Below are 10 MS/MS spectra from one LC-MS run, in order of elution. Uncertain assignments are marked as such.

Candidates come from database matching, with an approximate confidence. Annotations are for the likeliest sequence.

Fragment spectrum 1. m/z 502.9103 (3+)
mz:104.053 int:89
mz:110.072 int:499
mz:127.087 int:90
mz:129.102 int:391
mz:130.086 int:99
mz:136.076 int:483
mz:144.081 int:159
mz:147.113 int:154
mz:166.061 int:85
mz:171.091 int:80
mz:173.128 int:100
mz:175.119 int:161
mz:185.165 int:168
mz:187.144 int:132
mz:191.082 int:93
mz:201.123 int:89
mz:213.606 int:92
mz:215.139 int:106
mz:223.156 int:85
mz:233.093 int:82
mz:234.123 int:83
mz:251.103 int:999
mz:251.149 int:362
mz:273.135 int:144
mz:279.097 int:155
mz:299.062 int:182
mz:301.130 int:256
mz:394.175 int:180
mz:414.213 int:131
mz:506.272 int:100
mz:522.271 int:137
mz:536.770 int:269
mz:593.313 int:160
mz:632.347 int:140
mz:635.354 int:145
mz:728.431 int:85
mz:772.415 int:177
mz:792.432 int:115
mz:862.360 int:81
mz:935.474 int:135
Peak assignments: nothing assigned
Peptide call: no reliable match

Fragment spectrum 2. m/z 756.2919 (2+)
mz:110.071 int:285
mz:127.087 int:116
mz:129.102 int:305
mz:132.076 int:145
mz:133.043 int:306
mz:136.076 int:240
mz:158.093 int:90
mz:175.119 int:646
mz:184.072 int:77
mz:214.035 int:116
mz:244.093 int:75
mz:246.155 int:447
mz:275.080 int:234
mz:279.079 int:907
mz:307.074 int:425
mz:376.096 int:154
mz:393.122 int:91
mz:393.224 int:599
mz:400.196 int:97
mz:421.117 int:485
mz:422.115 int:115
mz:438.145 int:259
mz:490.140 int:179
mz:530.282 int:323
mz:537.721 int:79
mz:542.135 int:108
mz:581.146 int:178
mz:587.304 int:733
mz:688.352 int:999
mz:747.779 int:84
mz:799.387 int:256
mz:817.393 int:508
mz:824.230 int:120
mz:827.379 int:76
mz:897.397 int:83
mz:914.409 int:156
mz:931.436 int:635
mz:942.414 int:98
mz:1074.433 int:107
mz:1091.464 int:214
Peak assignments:
- 175.119: y1 +R
- 246.155: y2 +A
- 393.224: y3 +F
- 530.282: y4 +H
- 587.304: y5 +G
- 688.352: y6 +T
- 817.393: y7 +E
- 931.436: y8 +N
- 1091.464: y9 +C[+57.0215]
- 307.074: b2 +C[+39.9949]Y
- 421.117: b3 +N
- 581.146: b4 +C[+57.0215]
- 824.230: b6 +NE
- 158.093: y1-NH3
- 799.387: y7-H2O
- 400.196: y7-H2O^2+
- 914.409: y8-NH3
- 1074.433: y9-NH3
- 537.721: y9-NH3^2+
- 279.079: a2
- 393.122: a3
- 747.779: prec-NH3^2+
- 244.093: NE internal
- 275.080: NC[+57.0215] internal
- 438.145: YNC[+57.0215] internal
- 110.071: immonium H
- 133.043: immonium C(cam)
- 136.076: immonium Y
Peptide call: C[+39.9949]YNC[+57.0215]NETGHFAR
Confidence: 0.75
Alternatives: none found

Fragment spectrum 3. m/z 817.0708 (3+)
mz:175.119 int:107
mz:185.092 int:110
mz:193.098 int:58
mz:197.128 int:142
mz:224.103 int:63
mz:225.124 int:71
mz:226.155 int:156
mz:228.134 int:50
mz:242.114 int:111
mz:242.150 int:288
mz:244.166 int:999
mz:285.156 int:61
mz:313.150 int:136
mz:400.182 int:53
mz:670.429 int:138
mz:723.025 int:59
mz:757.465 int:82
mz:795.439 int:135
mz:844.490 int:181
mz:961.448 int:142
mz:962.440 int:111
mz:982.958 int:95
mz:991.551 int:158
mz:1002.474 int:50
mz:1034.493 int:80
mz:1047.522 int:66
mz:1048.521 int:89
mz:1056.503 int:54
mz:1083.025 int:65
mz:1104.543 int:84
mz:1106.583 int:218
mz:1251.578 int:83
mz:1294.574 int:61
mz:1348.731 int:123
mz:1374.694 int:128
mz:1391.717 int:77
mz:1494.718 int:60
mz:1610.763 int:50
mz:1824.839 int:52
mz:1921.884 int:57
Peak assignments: nothing assigned
Peptide call: unknown

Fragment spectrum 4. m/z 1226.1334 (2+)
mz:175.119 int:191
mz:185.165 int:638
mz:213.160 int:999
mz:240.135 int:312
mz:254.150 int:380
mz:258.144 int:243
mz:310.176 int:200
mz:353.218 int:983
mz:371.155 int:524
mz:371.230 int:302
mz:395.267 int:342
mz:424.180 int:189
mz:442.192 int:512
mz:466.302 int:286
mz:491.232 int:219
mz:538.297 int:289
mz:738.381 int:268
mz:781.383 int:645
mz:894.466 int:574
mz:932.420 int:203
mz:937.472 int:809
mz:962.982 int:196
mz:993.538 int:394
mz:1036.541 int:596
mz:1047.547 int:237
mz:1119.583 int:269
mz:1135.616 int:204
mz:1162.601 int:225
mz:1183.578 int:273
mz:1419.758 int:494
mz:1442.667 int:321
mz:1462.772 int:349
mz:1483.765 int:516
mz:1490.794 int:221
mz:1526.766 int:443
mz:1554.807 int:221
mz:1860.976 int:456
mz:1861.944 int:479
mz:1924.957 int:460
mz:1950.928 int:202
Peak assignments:
- 310.176: y2 +YK
- 538.297: y4 +GK[+43.0058]
- 781.383: y6 +NE
- 937.472: y8 +GV
- 1036.541: y9 +V
- 1135.616: y10 +V
- 1526.766: y13 +PM[+15.9949]F
- 213.160: b2 +VI
- 1462.772: y13-CH4SO
- 1950.928: y18-NH3
- 395.267: b4-H2O
- 466.302: b5-H2O
- 185.165: a2
- 371.155: PSAD internal
- 442.192: PSADA internal
- 491.232: PM[+15.9949]FV internal
Peptide call: VIISAPSADAPM[+15.9949]FVVGVNEGK[+43.0058]YK
Confidence: 0.40
Alternatives: none found

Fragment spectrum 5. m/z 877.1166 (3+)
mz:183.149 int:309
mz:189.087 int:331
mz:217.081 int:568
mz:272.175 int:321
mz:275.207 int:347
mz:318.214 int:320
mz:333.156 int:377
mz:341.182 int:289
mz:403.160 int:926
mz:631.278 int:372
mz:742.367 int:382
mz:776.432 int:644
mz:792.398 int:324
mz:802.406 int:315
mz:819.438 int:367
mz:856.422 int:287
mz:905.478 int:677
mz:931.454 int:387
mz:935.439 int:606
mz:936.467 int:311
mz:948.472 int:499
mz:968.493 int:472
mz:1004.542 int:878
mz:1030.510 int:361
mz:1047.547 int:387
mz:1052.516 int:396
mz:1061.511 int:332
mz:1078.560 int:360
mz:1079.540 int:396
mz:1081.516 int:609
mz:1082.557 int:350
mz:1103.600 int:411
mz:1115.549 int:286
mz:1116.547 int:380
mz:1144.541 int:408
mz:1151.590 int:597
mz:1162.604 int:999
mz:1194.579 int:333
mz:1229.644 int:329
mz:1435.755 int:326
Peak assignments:
- 318.214: y2 +K[+43.0058]K
- 819.438: y7
- 948.472: y8 +E
- 1047.547: y9 +V
- 217.081: b2 +TD
- 403.160: b3 +W
- 631.278: b5 +LD
- 1052.516: b9
- 1151.590: b10 +V
- 742.367: b13^2+ +FGQ
- 802.406: y7-NH3
- 931.454: y8-NH3
- 1030.510: y9-NH3
- 935.439: b8-H2O
- 189.087: a2
- 333.156: FGQ internal
Peptide call: TDWLDGKHVVFGQVVEGMDVVK[+43.0058]K
Confidence: 0.30
Alternatives: none found

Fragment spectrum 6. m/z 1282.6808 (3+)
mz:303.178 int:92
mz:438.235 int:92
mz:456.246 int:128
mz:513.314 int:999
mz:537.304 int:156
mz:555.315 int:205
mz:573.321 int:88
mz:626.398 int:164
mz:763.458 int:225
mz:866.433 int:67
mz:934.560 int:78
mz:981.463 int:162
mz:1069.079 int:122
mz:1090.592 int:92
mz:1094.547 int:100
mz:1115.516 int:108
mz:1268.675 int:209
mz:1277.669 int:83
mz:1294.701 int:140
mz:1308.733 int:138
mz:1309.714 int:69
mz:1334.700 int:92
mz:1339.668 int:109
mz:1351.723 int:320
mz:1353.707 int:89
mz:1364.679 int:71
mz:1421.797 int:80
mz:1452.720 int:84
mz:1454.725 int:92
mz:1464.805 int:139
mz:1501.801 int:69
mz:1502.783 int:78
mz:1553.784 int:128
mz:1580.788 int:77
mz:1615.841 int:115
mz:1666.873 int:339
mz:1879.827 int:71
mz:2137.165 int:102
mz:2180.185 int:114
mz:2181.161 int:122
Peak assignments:
- 303.178: y3 +AGR
- 513.314: y5 +PI
- 626.398: y6 +I
- 763.458: y7 +H
- 934.560: y8 +K[+43.0058]
- 1294.701: y11 +SC[+57.0215]I
- 1351.723: y12 +G
- 1464.805: y13 +I
- 2180.185: y20
- 1090.592: y20^2+
- 1580.788: y30^2+
- 573.321: b6
- 1454.725: b15
- 1553.784: b16 +V
- 1666.873: b17 +I
- 1277.669: y11-NH3
- 1334.700: y12-NH3
- 456.246: b5-H2O
- 555.315: b6-H2O
Peptide call: TLTGTVIDSGDGVTHVIPVAEGYVIGSC[+57.0215]IK[+43.0058]HIPIAGR
Confidence: 0.40
Alternatives: none found

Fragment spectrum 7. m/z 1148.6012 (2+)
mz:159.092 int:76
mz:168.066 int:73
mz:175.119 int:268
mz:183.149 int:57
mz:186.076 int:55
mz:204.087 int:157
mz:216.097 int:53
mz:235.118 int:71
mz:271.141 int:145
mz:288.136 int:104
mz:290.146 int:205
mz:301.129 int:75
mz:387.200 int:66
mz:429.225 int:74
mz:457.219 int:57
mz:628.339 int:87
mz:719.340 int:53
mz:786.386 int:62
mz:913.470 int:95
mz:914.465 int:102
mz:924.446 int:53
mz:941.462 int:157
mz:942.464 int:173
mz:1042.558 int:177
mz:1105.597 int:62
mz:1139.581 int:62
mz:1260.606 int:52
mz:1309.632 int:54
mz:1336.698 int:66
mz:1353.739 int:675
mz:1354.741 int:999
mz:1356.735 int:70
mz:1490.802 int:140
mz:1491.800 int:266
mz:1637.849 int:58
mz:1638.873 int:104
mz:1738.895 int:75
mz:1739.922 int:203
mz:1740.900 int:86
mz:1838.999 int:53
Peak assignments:
- 175.119: y1 +R
- 290.146: y2 +D
- 719.340: y7
- 1042.558: y10 +PLI
- 1353.739: y13 +PTL
- 1490.802: y14 +H
- 1637.849: y15 +F
- 1738.895: y16 +T
- 271.141: b3 +GVN
- 457.219: b4 +W
- 941.462: b8
- 1139.581: b10 +PT
- 1336.698: y13-NH3
- 786.386: b7-H2O
- 924.446: b8-NH3
- 429.225: a4
- 913.470: a8
- 216.097: SGA internal
- 235.118: HP internal
- 301.129: NW internal
- 159.092: immonium W
- 914.465: a8 isotope
- 942.464: b8 isotope
- 1354.741: y13 isotope
- 1491.800: y14 isotope
Peptide call: GVNWVTFHPTLPLIVSGADDR as its M+2 isotope
Confidence: 0.99
Alternatives: none found
Chemical formula: C105H160N28O30 | Matched intensity: 77% | Backbone bonds with an ion: 11 of 20

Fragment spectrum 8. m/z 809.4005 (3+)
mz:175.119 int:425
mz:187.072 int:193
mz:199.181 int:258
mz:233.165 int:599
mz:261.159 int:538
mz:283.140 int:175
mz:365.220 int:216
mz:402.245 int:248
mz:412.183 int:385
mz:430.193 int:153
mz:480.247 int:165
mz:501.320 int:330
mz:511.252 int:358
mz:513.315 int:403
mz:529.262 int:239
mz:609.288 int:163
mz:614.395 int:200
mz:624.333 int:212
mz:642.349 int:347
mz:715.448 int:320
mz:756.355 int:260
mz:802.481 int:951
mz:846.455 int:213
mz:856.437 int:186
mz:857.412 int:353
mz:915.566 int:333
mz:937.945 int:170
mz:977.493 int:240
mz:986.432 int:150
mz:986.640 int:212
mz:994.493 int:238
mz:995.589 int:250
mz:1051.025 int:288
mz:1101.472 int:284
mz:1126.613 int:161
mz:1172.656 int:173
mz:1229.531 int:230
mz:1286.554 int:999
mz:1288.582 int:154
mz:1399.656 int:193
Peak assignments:
- 175.119: y1 +R
- 513.315: y4 +PQI
- 642.349: y5 +E
- 846.455: y7 +GF
- 977.493: y8 +M
- 261.159: b2 +FL
- 480.247: y8-H2O^2+
- 233.165: a2
Peptide call: FLILDEADRM[+15.9949]LDMGFEPQIR as its M+1 isotope
Confidence: 0.75
Alternatives: FLILDEADRMLDM[+15.9949]GFEPQIR as its M+1 isotope - 0.10
These differ only in where the modification sits.

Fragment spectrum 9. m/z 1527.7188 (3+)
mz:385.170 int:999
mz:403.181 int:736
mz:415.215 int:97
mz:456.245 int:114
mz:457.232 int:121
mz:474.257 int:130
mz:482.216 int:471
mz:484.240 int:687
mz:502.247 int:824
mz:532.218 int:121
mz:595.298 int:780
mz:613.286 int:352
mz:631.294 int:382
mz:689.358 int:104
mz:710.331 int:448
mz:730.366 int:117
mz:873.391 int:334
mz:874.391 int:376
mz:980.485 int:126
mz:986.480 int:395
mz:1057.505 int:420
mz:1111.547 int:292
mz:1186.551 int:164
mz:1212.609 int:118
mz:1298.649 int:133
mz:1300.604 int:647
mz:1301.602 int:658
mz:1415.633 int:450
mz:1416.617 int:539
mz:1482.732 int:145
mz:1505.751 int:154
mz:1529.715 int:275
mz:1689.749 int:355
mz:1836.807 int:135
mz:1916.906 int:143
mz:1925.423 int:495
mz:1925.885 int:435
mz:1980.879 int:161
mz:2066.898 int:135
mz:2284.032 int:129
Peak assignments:
- 482.216: y3 +C[+57.0215]FR
- 595.298: y4 +I
- 710.331: y5 +D
- 873.391: y6 +Y
- 986.480: y7 +L
- 1057.505: y8 +A
- 1186.551: y9 +E
- 1300.604: y10 +N
- 1415.633: y11 +D
- 415.215: SVVE internal
- 456.245: LVEN internal
- 874.391: y6 isotope
- 1301.602: y10 isotope
Peptide call: VSDSVVEPYNATLSVHQLVENTDETYC[+57.0215]IDNEALYDIC[+57.0215]FR as its M+2 isotope
Confidence: 0.25
Alternatives: VSDSVVEPYNATLSVHQLVENTDETYC[+57.0215]IDN[+0.9840]EALYDIC[+57.0215]FR as its M+1 isotope - 0.25
A deamidated peptide is hard to tell from a heavier isotope of the unmodified one.

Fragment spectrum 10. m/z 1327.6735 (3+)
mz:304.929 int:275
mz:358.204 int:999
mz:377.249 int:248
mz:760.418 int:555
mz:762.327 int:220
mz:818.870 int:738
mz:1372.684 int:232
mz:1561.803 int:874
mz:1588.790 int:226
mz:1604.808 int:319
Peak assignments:
- 1561.803: b28^2+
Peptide call: IIC[+57.0215]DLIEAKPLGIISVLDEEC[+57.0215]LRPGDTTDM[+15.9949]TFLSK as its M+2 isotope
Confidence: 0.50
Alternatives: YSHLNDELHLLIEC[+57.0215]FAEPTDAYNRLAHAIGEIKK - 0.15; IIC[+57.0215]DLIEAKPLGIISVLDEEC[+57.0215]LRP[+15.9949]GDTTDMTFLSK as its M+2 isotope - 0.10

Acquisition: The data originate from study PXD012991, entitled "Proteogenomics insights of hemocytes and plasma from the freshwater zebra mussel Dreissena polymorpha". organism=Dreissena polymorpha. The sample was digested using trypsin. Spectra were acquired on Q Exactive.